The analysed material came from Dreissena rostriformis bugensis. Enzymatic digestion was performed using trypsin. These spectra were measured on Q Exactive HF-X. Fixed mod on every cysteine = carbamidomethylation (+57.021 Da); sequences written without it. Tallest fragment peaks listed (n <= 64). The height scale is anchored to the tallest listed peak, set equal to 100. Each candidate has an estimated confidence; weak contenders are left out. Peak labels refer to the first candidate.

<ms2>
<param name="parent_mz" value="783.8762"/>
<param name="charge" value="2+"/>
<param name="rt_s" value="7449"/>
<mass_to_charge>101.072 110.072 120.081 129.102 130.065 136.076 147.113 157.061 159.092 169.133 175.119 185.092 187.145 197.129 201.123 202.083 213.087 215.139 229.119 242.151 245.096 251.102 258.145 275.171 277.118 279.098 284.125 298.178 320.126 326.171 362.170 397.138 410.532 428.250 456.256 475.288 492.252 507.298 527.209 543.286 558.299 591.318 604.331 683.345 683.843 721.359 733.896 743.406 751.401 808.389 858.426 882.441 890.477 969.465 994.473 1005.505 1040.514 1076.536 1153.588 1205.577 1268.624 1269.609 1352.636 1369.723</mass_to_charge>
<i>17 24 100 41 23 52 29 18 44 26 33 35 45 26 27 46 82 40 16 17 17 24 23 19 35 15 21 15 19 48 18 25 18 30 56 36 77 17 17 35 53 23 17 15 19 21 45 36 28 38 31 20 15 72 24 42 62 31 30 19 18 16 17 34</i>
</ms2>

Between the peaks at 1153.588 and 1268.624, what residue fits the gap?
Measured gap 115.036 versus residue mass 115.027: a match to aspartate (D).

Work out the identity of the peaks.
147.113 = y1 +K | 275.171 = y2 +Q | 475.288 = y4 +SI | 604.331 = y5 +E | 751.401 = y6 +F | 882.441 = y7 +M | 969.465 = y8 +S | 1040.514 = y9 +A | 1153.588 = y10 +L | 1268.624 = y11 +D | 683.345 = y12^2+ +P | 202.083 = b2 +SN | 129.102 = y1-H2O | 258.145 = y2-NH3 | 397.138 = b4-NH3 | 326.171 = PDL internal | 101.072 = Q immonium | 120.081 = F immonium | 683.843 = y12^2+ 13C

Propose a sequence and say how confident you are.
SNPDLASMFESIQK
Probability: 99%
Alternatives: none found

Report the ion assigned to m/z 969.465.
m/z 969.465 is due to y8, that is, the last 8 residues (SMFESIQK), charge 1+.

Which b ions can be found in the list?
b2.